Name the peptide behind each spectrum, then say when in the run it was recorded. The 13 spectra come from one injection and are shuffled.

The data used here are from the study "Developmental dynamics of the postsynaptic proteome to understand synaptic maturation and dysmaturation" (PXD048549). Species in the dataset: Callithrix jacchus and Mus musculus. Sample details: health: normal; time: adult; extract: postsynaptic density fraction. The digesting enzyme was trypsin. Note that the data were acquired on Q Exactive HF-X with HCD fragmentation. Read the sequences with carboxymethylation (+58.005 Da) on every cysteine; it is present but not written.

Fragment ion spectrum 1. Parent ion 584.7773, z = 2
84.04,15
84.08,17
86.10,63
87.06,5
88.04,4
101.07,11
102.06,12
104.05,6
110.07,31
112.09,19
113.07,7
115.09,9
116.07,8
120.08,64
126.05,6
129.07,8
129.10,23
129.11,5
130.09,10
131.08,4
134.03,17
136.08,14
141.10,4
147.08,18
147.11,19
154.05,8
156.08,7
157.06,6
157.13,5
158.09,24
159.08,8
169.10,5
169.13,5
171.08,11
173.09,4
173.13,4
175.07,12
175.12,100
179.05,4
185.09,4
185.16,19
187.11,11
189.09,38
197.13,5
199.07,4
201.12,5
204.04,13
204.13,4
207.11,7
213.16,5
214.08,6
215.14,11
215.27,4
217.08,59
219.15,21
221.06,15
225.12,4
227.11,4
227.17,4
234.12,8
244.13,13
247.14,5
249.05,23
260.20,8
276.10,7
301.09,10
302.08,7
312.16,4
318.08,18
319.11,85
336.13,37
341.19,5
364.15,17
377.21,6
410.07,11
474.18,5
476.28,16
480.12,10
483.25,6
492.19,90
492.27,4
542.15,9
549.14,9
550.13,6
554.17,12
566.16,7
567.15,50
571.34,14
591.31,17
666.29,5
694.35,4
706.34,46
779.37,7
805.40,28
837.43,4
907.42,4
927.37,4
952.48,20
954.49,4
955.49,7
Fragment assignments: 175.12: y1 +R; 377.21: y3 +TT; 476.28: y4 +V; 591.31: y5 +D; 706.34: y6 +D; 805.40: y7 +V; 952.48: y8 +F; 217.08: b2 +SE; 364.15: b3 +F; 158.09: y1-NH3; 199.07: b2-H2O; 189.09: a2; 84.04: Imm-E-H2O; 88.04: Imm-D; 102.06: Imm-E; 112.09: Imm-R-NH3; 120.08: Imm-F; 129.11: Imm-R
Top hit: SEFVDDVTTR, 99%
Eluted at 153.6 min

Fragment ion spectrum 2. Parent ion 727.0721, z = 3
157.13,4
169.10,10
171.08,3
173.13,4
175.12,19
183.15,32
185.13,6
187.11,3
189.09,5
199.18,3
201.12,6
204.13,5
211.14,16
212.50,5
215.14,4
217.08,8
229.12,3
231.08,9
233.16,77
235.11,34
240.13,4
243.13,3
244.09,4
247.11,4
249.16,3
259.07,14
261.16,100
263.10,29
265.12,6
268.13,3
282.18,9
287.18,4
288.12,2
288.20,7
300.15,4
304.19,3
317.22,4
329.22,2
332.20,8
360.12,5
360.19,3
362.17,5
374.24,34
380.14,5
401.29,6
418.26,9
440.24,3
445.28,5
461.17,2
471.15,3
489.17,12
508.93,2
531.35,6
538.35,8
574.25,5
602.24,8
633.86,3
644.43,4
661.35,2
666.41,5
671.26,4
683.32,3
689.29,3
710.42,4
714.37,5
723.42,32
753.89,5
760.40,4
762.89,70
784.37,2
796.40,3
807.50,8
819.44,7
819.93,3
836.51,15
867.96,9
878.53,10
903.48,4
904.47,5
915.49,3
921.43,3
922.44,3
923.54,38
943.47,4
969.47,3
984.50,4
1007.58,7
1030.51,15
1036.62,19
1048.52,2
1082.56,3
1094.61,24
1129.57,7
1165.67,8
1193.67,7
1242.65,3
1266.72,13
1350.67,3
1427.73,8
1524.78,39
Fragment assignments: 175.12: y1 +R; 288.20: y2 +L; 401.29: y3 +L; 538.35: y4 +H; 666.41: y5 +Q; 723.42: y6 +G; 836.51: y7 +L; 923.54: y8 +S; 1036.62: y9 +L; 1165.67: y10 +E; 1266.72: y11 +T; 633.86: y11++; 1427.73: y12 +C; 714.37: y12++; 1524.78: y13 +P; 762.89: y13++; 819.44: y14++ +L; 867.96: y15++ +P; 903.48: y16++ +A; 261.16: b2 +LF; 374.24: b3 +L; 445.28: b4 +A; 753.89: y13-H2O++; 233.16: a2; 157.13: int LA-CO; 169.10: int AP; 173.13: int LS-CO; 183.15: int PL-CO; 185.13: int LA; 201.12: int LS; 211.14: int PL; 231.08: int PC-CO; 259.07: int PC; 282.18: int LAP; 332.20: int FLA; 360.12: int PCT; 489.17: int PCTE; 602.24: int PCTEL
Top hit: LFLAPLPCTELSLGQHLLR, 99%
Eluted at 225.6 min

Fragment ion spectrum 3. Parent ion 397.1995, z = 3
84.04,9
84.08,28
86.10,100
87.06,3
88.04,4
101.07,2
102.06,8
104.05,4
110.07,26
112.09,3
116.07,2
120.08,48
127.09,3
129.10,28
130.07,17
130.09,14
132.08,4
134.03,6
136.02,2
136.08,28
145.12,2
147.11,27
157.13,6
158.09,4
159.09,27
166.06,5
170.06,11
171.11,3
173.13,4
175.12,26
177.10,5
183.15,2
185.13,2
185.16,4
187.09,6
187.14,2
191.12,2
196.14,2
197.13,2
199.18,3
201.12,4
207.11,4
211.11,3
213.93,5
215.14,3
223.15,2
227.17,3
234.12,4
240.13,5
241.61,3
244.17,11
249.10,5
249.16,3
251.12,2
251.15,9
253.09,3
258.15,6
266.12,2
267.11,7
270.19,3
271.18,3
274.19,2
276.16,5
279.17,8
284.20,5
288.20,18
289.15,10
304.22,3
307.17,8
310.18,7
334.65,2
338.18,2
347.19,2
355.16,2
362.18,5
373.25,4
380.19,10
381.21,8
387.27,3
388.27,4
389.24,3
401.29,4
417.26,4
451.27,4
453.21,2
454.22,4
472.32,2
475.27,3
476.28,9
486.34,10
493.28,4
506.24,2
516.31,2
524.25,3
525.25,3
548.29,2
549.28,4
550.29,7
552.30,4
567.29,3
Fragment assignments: 147.11: y1 +K; 310.18: y2 +Y; 381.21: y3 +A; 567.29: y4 +W; 251.15: b2 +IH; 380.19: b3 +E; 129.10: y1-H2O; 130.09: y1-NH3; 549.28: y4-H2O; 362.18: b3-H2O; 223.15: a2; 84.04: Imm-E-H2O; 84.08: Imm-K-NH3; 86.10: Imm-L/I; 102.06: Imm-E; 110.07: Imm-H; 136.08: Imm-Y; 159.09: Imm-W
Top hit: IHEGWWAYK, 98%
Eluted at 178.3 min

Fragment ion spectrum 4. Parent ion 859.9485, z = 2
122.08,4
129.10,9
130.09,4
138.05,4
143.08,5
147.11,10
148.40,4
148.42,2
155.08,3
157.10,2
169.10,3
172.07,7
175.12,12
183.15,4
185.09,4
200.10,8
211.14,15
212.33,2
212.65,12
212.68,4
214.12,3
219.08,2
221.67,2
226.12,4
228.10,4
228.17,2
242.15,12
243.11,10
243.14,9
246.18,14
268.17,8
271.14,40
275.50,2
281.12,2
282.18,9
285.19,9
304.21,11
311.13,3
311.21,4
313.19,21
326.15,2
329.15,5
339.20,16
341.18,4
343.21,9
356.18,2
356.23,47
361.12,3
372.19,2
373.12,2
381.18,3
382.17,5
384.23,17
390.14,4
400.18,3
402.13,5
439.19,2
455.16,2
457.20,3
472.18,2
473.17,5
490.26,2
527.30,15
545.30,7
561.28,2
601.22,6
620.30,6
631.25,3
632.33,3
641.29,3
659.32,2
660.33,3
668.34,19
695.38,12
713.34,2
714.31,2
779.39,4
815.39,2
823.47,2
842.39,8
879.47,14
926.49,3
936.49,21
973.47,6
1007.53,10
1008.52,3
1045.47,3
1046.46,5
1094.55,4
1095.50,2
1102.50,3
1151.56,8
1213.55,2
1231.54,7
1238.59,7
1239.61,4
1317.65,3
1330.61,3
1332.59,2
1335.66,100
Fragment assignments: 175.12: y1 +R; 343.21: y3 +PA; 527.30: y5 +PS; 695.38: y7 +PA; 879.47: y9 +PS; 936.49: y10 +G; 1007.53: y11 +A; 1094.55: y12 +S; 1151.56: y13 +G; 1238.59: y14 +S; 1335.66: y15 +P; 668.34: y15++; 143.08: b2 +AA; 214.12: b3 +A; 271.14: b4 +G; 384.23: b5 +L; 1317.65: y15-H2O; 659.32: y15-H2O++; 243.14: a4; 356.23: a5; 155.08: int GP; 157.10: int PS-CO; 169.10: int PA; 183.15: int LP-CO; 185.09: int PS; 200.10: int AAG; 211.14: int LP; 226.12: int AGP; 242.15: int AGL; 268.17: int GLP; 313.19: int AAGL; 329.15: int PSGS; 339.20: int AGLP; 457.20: int PSGSAG
Top hit: AAAGLPSGSAGPSPAPSPAR, 99%
Eluted at 143.8 min

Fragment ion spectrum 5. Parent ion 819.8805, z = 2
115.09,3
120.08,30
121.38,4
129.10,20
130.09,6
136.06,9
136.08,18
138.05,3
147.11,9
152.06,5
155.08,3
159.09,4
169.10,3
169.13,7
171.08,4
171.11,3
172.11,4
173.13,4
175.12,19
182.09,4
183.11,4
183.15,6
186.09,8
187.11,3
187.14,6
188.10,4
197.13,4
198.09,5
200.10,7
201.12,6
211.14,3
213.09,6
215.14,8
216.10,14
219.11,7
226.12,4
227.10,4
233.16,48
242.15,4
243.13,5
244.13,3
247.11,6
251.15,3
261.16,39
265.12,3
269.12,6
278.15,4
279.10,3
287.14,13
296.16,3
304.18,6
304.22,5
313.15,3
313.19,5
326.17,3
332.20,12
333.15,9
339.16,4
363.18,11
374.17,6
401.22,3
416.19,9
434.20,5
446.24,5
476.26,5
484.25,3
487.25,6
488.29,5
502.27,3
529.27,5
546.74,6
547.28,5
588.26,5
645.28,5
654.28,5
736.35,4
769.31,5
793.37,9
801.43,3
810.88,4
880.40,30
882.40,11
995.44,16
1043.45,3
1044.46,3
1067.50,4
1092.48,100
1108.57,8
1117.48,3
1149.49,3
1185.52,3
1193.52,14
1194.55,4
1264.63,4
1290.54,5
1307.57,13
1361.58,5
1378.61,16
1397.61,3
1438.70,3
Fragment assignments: 175.12: y1 +R; 363.18: y3 +GM; 476.26: y4 +L; 736.35: y6 +CV; 793.37: y7 +G; 880.40: y8 +S; 1092.48: y10 +PD; 546.74: y10++; 1193.52: y11 +T; 1307.57: y12 +N; 654.28: y12++; 1378.61: y13 +A; 261.16: b2 +IF; 332.20: b3 +A; 446.24: b4 +N; 547.28: b5 +T; 588.26: y11-H2O++; 1290.54: y12-NH3; 645.28: y12-H2O++; 1361.58: y13-NH3; 529.27: b5-H2O; 233.16: a2; 810.88: parent-H2O++; 171.11: int LG; 186.09: int AN; 188.10: int NT-CO; 198.09: int NT-H2O; 213.09: int PD; 216.10: int NT; 219.11: int FA; 269.12: int ANT-H2O; 287.14: int ANT; 313.15: int NTP; 333.15: int FAN; 374.17: int CVL; 401.22: int VLGM; 434.20: int FANT; 120.08: Imm-F
Top hit: IFANTPDSGCVLGMR, 90%
Eluted at 201.1 min

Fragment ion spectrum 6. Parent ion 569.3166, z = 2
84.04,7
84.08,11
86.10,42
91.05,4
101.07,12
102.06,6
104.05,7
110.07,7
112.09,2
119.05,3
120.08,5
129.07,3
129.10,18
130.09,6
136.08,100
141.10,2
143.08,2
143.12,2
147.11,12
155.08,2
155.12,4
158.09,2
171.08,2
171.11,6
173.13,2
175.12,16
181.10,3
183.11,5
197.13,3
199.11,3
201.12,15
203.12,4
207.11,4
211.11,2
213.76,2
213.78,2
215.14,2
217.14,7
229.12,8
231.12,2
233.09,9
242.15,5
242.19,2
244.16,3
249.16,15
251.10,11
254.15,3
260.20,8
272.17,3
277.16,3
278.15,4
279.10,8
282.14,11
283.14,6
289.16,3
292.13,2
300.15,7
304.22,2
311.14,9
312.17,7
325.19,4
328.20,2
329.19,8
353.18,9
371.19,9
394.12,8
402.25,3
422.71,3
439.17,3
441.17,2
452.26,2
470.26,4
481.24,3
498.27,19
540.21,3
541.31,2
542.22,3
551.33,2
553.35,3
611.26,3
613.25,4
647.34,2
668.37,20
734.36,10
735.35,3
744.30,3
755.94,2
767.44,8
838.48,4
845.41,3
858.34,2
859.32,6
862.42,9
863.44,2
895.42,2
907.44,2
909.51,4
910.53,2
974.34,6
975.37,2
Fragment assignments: 175.12: y1 +R; 498.27: y4 +PPE; 668.37: y6 +VA; 767.44: y7 +V; 838.48: y8 +A; 909.51: y9 +A; 229.12: b2 +EV; 300.15: b3 +A; 371.19: b4 +A; 470.26: b5 +V; 158.09: y1-NH3; 481.24: y4-NH3; 211.11: b2-H2O; 282.14: b3-H2O; 353.18: b4-H2O; 102.06: a1; 201.12: a2; 242.15: int VAA; 84.04: Imm-E-H2O; 112.09: Imm-R-NH3
Top hit: EVAAVVAPPER, 99%
Eluted at 130.8 min

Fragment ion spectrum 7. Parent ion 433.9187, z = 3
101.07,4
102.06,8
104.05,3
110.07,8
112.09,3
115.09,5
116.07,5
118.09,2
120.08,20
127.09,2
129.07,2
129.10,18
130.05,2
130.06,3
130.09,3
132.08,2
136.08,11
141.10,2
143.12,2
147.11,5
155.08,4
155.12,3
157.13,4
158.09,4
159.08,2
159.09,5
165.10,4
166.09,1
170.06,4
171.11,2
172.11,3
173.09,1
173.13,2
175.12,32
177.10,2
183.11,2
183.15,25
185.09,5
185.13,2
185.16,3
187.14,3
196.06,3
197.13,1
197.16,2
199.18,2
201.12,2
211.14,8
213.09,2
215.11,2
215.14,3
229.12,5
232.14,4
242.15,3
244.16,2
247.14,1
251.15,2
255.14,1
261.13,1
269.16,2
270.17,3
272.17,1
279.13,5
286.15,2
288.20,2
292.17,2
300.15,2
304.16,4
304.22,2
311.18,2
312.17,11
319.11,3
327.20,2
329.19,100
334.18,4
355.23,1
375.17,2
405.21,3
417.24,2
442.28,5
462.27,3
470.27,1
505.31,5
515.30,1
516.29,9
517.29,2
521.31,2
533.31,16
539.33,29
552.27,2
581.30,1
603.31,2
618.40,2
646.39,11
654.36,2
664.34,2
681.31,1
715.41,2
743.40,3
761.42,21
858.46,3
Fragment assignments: 175.12: y1 +R; 232.14: y2 +G; 329.19: y3 +P; 165.10: y3++; 442.28: y4 +I; 539.33: y5 +P; 270.17: y5++; 654.36: y6 +D; 292.17: b2 +KY; 462.27: b4 +GL; 533.31: b5 +A; 646.39: b6 +L; 761.42: b7 +D; 858.46: b8 +P; 158.09: y1-NH3; 215.11: y2-NH3; 311.18: y3-H2O; 312.17: y3-NH3; 515.30: b5-H2O; 743.40: b7-H2O; 505.31: a5; 618.40: a6; 127.09: int PG-CO; 143.12: int GL-CO; 155.08: int PG; 157.13: int LA-CO; 171.11: int GL; 183.15: int PI-CO; 185.09: int DP-CO; 185.13: int LA; 201.12: int LD-CO; 211.14: int PI; 213.09: int DP; 229.12: int LD; 242.15: int GLA; 300.15: int ALD; 334.18: int YGL; 355.23: int GLAL; 405.21: int YGLA; 112.09: Imm-R-NH3; 136.08: Imm-Y
Top hit: KYGLALDPIPGR, 99%
Eluted at 190.6 min

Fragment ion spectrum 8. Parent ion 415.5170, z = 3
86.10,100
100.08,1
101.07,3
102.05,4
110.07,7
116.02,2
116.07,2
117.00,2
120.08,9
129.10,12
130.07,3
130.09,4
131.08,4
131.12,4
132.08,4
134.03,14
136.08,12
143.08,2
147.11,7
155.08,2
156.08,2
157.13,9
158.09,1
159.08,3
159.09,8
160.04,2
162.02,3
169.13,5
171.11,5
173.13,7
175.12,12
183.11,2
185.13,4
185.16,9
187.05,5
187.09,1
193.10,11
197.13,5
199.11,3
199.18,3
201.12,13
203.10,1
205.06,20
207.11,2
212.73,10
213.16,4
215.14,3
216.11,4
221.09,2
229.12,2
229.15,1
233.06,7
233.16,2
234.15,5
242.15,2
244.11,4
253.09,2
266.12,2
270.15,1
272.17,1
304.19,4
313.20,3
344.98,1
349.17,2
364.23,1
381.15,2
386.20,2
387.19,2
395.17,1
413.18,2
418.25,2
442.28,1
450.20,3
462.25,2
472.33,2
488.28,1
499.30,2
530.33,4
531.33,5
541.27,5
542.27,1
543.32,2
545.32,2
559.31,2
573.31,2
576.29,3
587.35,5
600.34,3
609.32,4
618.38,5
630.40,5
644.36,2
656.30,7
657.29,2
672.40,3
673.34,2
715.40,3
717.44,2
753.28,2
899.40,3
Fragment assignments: 147.11: y1 +K; 541.27: y4 +HQE; 656.30: y5 +D; 899.40: y7 +GW; 450.20: y7++; 542.27: y9++ +AL; 233.06: b2 +CA; 129.10: y1-H2O; 130.09: y1-NH3; 386.20: y3-H2O; 387.19: y3-NH3; 413.18: y6-NH3++; 134.03: a1; 205.06: a2; 242.15: int ALG; 381.15: int DHQ; 395.17: int HQE; 86.10: Imm-L/I; 101.07: Imm-Q; 102.05: Imm-E; 110.07: Imm-H; 159.09: Imm-W
Top hit: CALGWDHQEK, 99%
Eluted at 125.4 min

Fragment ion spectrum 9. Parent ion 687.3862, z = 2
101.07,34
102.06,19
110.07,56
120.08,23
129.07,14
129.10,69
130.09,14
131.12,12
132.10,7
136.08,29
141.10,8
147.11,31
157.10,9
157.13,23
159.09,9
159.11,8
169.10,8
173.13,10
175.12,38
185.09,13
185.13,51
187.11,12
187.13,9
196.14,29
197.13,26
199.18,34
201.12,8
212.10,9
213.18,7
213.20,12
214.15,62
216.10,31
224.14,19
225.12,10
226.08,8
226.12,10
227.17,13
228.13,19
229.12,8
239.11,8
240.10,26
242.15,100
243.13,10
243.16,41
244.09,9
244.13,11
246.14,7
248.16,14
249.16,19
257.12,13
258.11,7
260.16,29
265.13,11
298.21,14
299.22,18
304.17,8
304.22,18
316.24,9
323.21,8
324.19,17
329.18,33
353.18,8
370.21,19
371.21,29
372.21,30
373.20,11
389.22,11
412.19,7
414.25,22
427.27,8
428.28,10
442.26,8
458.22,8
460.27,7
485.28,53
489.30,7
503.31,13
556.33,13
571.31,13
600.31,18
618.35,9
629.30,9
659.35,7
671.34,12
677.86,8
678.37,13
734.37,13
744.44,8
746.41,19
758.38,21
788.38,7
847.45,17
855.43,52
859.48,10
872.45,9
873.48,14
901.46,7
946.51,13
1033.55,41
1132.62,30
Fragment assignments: 147.11: y1 +K; 248.16: y2 +T; 489.30: y4 +QI; 618.35: y5 +E; 746.41: y6 +Q; 859.48: y7 +I; 946.51: y8 +S; 1033.55: y9 +S; 1132.62: y10 +V; 242.15: b2 +QI; 129.10: y1-H2O; 130.09: y1-NH3; 224.14: b2-H2O; 225.12: b2-NH3; 323.21: b3-H2O; 324.19: b3-NH3; 101.07: a1; 214.15: a2; 329.18: int SIQ; 458.22: int SIQE; 102.06: Imm-E
Top hit: QIVSSIQEQITK, 99%
Eluted at 185.3 min

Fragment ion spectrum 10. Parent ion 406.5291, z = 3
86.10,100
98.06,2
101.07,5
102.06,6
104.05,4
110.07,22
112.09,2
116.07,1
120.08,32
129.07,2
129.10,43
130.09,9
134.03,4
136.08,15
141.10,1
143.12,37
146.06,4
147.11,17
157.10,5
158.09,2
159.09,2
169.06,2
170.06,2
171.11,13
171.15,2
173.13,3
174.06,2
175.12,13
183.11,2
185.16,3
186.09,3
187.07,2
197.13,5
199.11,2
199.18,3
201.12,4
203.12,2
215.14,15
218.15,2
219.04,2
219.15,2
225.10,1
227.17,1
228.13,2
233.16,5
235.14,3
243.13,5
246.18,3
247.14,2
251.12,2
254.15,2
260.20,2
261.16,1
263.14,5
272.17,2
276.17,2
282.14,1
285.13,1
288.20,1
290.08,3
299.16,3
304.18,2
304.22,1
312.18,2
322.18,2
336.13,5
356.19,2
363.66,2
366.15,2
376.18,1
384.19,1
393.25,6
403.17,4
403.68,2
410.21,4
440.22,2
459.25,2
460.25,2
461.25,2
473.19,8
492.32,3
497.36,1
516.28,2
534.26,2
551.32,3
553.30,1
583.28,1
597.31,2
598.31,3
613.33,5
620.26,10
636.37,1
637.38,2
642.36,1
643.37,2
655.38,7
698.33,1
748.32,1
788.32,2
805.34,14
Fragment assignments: 175.12: y1 +R; 336.13: y2 +C; 473.19: y3 +H; 620.26: y4 +F; 748.32: y5 +Q; 805.34: y6 +G; 403.17: y6++; 243.13: b2 +LE; 158.09: y1-NH3; 366.15: y5-NH3++; 788.32: y6-NH3; 282.14: b3-H2O; 215.14: a2; 143.12: int GI-CO; 169.06: int EG-H2O; 171.11: int GI; 186.09: int GQ; 187.07: int EG; 228.13: int GIG; 285.13: int FH; 356.19: int GIGQ; 86.10: Imm-L/I; 101.07: Imm-Q; 102.06: Imm-E; 110.07: Imm-H; 112.09: Imm-R-NH3; 120.08: Imm-F
Top hit: LEGIGQFHCR, 99%
Eluted at 159.6 min

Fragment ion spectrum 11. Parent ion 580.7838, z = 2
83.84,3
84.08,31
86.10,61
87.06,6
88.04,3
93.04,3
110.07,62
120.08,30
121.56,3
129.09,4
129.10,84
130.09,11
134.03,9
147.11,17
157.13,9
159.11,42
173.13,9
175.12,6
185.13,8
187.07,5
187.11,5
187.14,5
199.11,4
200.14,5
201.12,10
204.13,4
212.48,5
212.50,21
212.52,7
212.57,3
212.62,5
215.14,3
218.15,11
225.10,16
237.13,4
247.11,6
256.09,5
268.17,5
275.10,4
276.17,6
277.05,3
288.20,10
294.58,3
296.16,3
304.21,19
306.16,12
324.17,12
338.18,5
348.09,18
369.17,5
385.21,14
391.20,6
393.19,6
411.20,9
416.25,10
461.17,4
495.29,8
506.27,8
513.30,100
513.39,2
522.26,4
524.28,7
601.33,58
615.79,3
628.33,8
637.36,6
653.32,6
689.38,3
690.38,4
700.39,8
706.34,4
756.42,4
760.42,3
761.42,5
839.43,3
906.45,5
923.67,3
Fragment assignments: 175.12: y1 +R; 288.20: y2 +I; 601.33: y5 +PSE; 700.39: y6 +V; 187.07: b2 +AD; 348.09: b3 +C; 461.17: b4 +L; 86.10: Imm-L/I; 88.04: Imm-D
Top hit: ADCLVPSEIR, 98%
Eluted at 181.8 min

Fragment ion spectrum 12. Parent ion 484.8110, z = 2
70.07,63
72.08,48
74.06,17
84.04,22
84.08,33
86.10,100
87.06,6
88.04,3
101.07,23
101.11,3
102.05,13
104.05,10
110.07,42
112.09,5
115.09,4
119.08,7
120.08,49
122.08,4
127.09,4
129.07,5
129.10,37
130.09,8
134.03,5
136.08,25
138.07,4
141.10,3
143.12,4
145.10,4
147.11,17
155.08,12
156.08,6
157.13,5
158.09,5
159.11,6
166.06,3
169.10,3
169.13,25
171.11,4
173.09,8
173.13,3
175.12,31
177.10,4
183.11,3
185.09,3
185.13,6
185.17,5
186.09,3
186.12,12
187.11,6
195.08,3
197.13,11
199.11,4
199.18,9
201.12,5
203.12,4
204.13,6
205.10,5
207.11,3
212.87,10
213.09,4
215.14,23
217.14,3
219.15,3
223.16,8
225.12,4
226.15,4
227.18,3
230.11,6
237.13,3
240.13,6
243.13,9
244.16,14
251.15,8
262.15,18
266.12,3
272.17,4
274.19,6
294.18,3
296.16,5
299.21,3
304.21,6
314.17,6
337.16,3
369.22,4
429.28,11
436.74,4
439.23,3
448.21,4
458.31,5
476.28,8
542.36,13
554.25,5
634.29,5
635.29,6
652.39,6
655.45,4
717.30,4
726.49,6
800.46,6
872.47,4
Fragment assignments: 147.11: y1 +K; 244.16: y2 +P; 429.28: y4 +GK; 542.36: y5 +L; 655.45: y6 +L; 726.49: y7 +A; 243.13: b2 +EL; 314.17: b3 +A; 129.10: y1-H2O; 130.09: y1-NH3; 226.15: y2-H2O; 225.12: b2-H2O; 296.16: b3-H2O; 102.05: a1; 215.14: a2; 299.21: int LGK; 70.07: Imm-P; 84.04: Imm-E-H2O; 84.08: Imm-K-NH3; 86.10: Imm-L/I; 101.11: Imm-K
Top hit: ELALLGKPK, 99%
Eluted at 128.0 min

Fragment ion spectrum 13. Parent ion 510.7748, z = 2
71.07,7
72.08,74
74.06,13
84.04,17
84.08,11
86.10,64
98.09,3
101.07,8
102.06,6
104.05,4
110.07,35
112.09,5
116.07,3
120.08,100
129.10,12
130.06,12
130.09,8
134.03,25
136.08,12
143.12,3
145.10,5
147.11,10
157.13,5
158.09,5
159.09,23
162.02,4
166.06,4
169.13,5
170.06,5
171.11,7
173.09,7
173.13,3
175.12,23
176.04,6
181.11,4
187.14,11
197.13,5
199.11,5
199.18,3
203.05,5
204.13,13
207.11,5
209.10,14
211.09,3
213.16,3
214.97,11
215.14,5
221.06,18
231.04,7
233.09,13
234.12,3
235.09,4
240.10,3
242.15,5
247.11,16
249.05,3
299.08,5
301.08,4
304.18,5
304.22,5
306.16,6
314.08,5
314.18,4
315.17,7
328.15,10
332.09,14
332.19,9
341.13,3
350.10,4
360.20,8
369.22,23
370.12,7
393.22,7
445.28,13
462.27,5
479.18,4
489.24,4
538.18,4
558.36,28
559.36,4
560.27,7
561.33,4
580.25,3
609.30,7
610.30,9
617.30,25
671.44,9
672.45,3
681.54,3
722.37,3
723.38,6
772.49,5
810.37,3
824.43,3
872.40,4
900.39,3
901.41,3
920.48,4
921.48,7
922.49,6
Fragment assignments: 147.11: y1 +K; 204.13: y2 +G; 332.19: y3 +Q; 445.28: y4 +L; 558.36: y5 +L; 671.44: y6 +I; 772.49: y7 +T; 249.05: b2 +CS; 350.10: b3 +T; 129.10: y1-H2O; 130.09: y1-NH3; 314.18: y3-H2O; 315.17: y3-NH3; 231.04: b2-H2O; 332.09: b3-H2O; 134.03: a1; 221.06: a2; 74.06: Imm-T; 84.04: Imm-Q-NH3; 84.08: Imm-K-NH3; 86.10: Imm-L/I; 101.07: Imm-Q
Top hit: CSTILLQGK, 99%
Eluted at 147.3 min